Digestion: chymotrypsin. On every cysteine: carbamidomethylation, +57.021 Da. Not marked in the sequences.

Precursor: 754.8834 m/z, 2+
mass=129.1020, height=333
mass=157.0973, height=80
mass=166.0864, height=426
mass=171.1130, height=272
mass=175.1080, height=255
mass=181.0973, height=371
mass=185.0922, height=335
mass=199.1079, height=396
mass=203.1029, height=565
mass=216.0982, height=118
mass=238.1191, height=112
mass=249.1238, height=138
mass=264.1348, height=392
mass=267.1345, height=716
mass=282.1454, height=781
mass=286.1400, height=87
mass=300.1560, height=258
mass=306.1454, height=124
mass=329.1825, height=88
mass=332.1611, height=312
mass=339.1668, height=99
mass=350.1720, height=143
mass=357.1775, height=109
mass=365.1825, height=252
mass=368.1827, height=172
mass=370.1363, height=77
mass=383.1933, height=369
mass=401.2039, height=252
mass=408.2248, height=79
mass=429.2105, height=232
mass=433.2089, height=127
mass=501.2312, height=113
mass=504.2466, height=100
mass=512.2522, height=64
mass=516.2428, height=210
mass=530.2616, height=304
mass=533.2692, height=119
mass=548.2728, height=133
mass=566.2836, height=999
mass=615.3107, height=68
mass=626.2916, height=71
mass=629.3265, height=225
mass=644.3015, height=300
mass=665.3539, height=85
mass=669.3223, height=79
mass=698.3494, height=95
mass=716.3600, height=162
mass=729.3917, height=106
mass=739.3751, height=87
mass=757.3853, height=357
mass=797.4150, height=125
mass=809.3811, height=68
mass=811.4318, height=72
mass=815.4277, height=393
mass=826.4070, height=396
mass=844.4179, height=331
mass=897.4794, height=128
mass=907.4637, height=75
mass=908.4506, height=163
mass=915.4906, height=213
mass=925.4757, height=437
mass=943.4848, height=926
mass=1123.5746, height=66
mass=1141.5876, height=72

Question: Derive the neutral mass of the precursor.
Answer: With 1.00728 as the proton mass, (m/z − 1.00728) × 2 = 1507.752 Da.

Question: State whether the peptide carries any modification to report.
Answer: No modifications to list.

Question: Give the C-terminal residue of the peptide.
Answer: F = phenylalanine.

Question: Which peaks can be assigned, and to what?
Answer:
- 166.0864: y1 +F
- 267.1345: y2 +T
- 368.1827: y3 +T
- 566.2836: y5 +PT
- 665.3539: y6 +V
- 429.2105: b5
- 516.2428: b6 +S
- 644.3015: b7 +Q
- 757.3853: b8 +L
- 844.4179: b9 +S
- 943.4848: b10 +V
- 1141.5876: b12 +PT
- 249.1238: y2-H2O
- 350.1720: y3-H2O
- 548.2728: y5-H2O
- 626.2916: b7-H2O
- 739.3751: b8-H2O
- 826.4070: b9-H2O
- 925.4757: b10-H2O
- 1123.5746: b12-H2O
- 729.3917: a8
- 915.4906: a10
- 171.1130: internal-PT-CO
- 175.1080: internal-TT-CO
- 181.0973: internal-PT-H2O
- 185.0922: internal-TT-H2O
- 199.1079: internal-PT
- 203.1029: internal-TT
- 216.0982: internal-SQ
- 282.1454: internal-PTT-H2O
- 300.1560: internal-PTT
- 329.1825: internal-SQL
- 401.2039: internal-PTTT

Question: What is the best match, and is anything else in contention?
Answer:
1. GAKGDSQLSVPTTTF (0.99)

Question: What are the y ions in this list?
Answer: y1, y2, y3, y5 and y6.

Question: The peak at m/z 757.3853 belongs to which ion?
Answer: The peak at m/z 757.3853 is the ion b8, which here means the first 8 residues (GAKGDSQL), charge 1+.